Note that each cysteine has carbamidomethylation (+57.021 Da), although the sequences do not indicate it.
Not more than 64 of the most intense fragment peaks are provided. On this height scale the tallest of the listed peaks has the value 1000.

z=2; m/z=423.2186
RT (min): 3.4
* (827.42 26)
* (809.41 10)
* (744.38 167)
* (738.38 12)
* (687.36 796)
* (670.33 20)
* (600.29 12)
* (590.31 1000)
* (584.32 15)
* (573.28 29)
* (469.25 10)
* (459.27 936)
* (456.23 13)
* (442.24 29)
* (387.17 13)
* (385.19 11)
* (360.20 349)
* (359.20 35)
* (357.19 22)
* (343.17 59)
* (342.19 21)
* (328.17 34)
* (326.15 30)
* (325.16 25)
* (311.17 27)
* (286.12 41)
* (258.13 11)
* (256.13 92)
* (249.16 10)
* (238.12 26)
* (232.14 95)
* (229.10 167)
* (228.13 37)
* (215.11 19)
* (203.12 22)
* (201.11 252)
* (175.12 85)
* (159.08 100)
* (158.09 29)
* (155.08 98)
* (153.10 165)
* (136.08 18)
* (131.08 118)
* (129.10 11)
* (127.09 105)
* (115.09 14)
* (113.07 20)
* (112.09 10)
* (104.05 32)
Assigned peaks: 590.31: y(5)+ | 459.27: y(4)+ | 687.36: y(6)+ | 360.20: y(3)+ | 201.11: internal PM-CO | 744.38: y(7)+ | 229.10: internal PM | 131.08: a(2)+ | 127.09: internal GP-CO | 159.08: b(2)+ | 155.08: internal GP | 232.14: y(2)+ | 256.13: b(3)+ | 175.12: y(1)+ | 343.17: y(3)-NH3+ | 286.12: internal GPM | 228.13: a(3)+ | 328.17: internal PMV | 104.05: imm. M | 158.09: y(1)-NH3+ | 442.24: y(4)-NH3+ | 573.28: y(5)-NH3+ | 238.12: b(3)-H2O+ | 342.19: y(3)-H2O+ | 670.33: y(6)-NH3+ | 215.11: y(2)-NH3+ | 387.17: b(4)+ | 456.23: internal PMVQ | 385.19: internal GPMV | 112.09: imm. R-NH3
Interpretation: TGPMVQGR, near certain
Modifications: none
Chemical formula: C34H60N12O11S
Error: +0.1 ppm
Matched intensity: 91%
Bonds covered: 7 of 7
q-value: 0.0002
Stretches of unproven order: none

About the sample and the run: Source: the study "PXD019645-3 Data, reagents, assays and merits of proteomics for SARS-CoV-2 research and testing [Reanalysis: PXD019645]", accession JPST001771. The study provides deep proteomes of cell line models used in SARS-CoV-2 research (Calu-3, Caco-2, ACE2-transfected A549, Vero E6) and follows proteome changes upon SARS-CoV-2 infection of Vero E6 cells. It also builds spectral libraries for DIA and PRM assays of viral proteins. Conditions of this sample: material: cells. Digested with trypsin. The instrument was Orbitrap Fusion Lumos.